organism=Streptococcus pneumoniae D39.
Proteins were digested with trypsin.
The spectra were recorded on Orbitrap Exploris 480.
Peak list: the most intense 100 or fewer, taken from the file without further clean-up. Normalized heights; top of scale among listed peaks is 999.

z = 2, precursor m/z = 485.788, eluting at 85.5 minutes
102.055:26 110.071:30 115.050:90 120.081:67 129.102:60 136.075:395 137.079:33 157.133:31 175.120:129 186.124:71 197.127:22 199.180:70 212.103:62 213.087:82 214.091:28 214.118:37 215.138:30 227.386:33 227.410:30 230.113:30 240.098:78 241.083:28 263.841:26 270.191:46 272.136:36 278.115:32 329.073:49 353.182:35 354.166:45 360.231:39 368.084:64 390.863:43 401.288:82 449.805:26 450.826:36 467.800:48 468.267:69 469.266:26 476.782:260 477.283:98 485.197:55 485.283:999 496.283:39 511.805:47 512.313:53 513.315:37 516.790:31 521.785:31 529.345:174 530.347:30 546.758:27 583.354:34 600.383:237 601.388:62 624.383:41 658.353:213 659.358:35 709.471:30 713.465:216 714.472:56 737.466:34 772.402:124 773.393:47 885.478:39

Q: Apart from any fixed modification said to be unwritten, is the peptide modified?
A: No, none to report.

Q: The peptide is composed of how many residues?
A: 8 amino acid residues.

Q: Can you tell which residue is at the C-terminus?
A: It is arginine (R).

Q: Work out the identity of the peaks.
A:
y1+ +R	175.120
y3+ +LL	401.288
y4+ +Q	529.345
y5+ +A	600.383
y6+ +L	713.465
y2-H2O+	270.191
y5-NH3+	583.354
b2-H2O+	240.098
b2-NH3+	241.083
b3-H2O+	353.182
b3-NH3+	354.166
a2+	230.113
p-H2O++	476.782
immonium E	102.055
p-H2O++ isotope	477.283
y4+ isotope	530.347
y5+ isotope	601.388
y6+ isotope	714.472

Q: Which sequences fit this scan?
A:
#1 QELAQLLR - 0.99

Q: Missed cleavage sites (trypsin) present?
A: Count: 0.

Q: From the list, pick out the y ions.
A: y1, y3, y4, y5 and y6.